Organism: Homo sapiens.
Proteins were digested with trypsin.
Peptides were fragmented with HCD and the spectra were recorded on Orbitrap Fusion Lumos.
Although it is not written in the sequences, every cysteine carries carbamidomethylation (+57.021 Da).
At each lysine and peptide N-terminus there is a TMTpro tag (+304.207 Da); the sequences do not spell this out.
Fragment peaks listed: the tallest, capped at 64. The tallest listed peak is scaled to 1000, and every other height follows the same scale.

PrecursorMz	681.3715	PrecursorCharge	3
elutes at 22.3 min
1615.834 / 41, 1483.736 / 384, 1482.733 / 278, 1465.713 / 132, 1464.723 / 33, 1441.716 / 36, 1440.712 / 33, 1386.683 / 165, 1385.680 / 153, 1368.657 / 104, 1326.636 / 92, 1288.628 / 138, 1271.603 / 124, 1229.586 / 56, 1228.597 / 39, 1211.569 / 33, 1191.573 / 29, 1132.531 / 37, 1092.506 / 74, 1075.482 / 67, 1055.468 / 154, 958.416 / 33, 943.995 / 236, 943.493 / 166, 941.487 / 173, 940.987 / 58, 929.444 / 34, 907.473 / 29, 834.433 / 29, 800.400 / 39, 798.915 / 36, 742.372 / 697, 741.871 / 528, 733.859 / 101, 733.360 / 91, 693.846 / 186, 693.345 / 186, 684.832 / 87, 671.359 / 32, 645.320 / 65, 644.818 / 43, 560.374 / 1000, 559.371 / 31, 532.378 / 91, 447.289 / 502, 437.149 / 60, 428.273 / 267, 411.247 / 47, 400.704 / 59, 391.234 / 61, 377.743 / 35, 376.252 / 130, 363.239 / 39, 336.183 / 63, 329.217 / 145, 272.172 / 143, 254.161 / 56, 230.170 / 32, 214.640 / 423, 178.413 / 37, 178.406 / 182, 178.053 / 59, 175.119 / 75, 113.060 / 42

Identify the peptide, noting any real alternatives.
AAIPPPVYEEQDRPR 99%

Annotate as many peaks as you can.
y1+ +R 175.119
y2+ +P 272.172
y3+ +R 428.273
y3++ 214.640
y5+ +QD 671.359
y5++ 336.183
y6+ +E 800.400
y6++ 400.704
y7+ +E 929.444
y8+ +Y 1092.506
y9+ +V 1191.573
y10+ +P 1288.628
y10++ 644.818
y11+ +P 1385.680
y11++ 693.345
y12+ +P 1482.733
y12++ 741.871
b1+ +A 376.252
b2+ +A 447.289
b3+ +I 560.374
y2-H2O+ 254.161
y3-NH3+ 411.247
y8-NH3+ 1075.482
y10-NH3+ 1271.603
y11-NH3+ 1368.657
y11-NH3++ 684.832
y12-H2O+ 1464.723
y12-NH3+ 1465.713
y12-NH3++ 733.360
a3+ 532.378
int. PPPV 391.234
y10++ 13C 645.320
y11++ 13C 693.846
y12-NH3++ 13C 733.859
y12++ 13C 742.372
y11+ 13C 1386.683
y12+ 13C 1483.736

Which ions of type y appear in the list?
y1, y2, y3, y5, y6, y7, y8, y9, y10, y11 and y12.

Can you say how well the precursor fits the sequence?
The computed m/z is 681.3712; the error is therefore +0.5 ppm.

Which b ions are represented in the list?
b1, b2 and b3.